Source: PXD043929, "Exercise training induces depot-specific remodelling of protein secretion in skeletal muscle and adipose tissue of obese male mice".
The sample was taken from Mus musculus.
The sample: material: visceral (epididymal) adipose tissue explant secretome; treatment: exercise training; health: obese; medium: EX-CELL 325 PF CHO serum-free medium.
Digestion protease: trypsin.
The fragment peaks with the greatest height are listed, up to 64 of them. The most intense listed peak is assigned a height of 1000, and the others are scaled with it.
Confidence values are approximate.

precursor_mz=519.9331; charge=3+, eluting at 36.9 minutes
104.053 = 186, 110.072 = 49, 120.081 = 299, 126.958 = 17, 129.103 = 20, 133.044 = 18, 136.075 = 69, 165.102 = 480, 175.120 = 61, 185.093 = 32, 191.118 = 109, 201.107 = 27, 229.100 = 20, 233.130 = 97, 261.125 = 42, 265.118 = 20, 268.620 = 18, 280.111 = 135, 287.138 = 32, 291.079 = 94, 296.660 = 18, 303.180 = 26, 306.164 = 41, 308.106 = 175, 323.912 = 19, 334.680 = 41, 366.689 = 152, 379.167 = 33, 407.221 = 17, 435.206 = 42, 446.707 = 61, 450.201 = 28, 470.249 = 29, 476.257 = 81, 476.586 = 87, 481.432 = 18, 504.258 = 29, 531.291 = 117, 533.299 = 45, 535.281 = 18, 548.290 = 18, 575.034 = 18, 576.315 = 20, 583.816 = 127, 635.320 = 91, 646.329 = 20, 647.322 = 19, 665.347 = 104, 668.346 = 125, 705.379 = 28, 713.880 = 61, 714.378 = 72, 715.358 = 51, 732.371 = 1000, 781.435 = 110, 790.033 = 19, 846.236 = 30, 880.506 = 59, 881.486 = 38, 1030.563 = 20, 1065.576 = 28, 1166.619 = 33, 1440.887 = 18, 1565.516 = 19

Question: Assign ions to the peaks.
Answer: 175.12: y1 +R, 303.18: y2 +Q, 531.29: y4 +EV, 668.35: y5 +H, 334.68: y5++, 781.44: y6 +I, 880.51: y7 +V, 1065.58: y9 +NA, 533.30: y9++, 1166.62: y10 +T, 583.82: y10++, 665.35: y11++ +Y, 713.88: y12++ +P, 476.26: y12+++, 229.10: b2 +MP, 201.11: a2, 287.14: int(TNA), 450.20: int(YTNA), 104.05: immonium M, 110.07: immonium H, 136.08: immonium Y, 714.38: y12++ iso1

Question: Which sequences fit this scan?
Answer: MPYTNAVIHEVQR
P(correct): 0.99
Lower-ranked matches: none